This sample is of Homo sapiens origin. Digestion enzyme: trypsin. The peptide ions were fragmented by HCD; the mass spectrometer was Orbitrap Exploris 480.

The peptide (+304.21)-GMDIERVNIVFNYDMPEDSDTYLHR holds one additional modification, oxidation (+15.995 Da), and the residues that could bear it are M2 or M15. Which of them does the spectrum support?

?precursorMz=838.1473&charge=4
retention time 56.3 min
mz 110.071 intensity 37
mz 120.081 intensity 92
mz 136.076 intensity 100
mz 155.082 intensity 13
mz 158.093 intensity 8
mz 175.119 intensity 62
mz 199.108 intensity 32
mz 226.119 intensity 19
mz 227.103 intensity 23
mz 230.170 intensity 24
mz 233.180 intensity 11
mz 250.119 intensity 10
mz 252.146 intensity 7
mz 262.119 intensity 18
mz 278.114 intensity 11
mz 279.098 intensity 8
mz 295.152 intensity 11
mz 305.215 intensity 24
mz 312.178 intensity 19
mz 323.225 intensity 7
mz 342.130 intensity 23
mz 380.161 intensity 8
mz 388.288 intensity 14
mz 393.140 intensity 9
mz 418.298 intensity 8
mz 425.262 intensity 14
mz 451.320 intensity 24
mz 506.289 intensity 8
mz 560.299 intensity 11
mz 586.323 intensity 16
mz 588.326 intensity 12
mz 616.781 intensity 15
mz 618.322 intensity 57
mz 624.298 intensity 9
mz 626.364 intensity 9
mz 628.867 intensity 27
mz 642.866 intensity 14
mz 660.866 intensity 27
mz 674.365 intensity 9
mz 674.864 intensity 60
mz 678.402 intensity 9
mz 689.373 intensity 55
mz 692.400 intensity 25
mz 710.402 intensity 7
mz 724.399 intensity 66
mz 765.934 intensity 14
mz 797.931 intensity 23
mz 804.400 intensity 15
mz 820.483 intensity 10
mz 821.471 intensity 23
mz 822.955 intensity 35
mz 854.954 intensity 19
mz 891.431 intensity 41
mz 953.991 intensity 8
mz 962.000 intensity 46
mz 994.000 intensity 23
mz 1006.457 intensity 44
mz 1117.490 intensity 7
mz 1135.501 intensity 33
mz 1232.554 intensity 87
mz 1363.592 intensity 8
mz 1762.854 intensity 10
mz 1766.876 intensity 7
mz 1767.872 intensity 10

M2 bears the modification, and the peptide is (+304.21)-GM(+15.99)DIERVNIVFNYDMPEDSDTYLHR. For b8²⁺ at 618.322, b9²⁺ at 674.864 and b10²⁺ at 724.399, M2 gives a match and placement on M15 gives none.

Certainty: 99%
Interpreted peaks:
ion	m/z
imm(H)	110.071
imm(F)	120.081
imm(Y)	136.076
y1-NH3	158.093
y1	175.119
PE-CO internal	199.108
PE internal	227.103
NY-CO internal	250.119
FN internal	262.119
NY internal	278.114
YD internal	279.098
y2-NH3	295.152
tag ion	305.215
y2	312.178
PED internal	342.130
NYD internal	393.140
y3	425.262
b3-CH4SO	560.299
y4	588.326
y10²⁺	616.781
b8²⁺	618.322
b3	624.298
b9²⁺	674.864
y5	689.373
b10²⁺	724.399
b11²⁺	797.931
y6	804.400
b12²⁺	854.954
y7	891.431
b14²⁺	994.000
y8	1006.457
y9-H2O	1117.490
y9	1135.501
y10	1232.554
y11	1363.592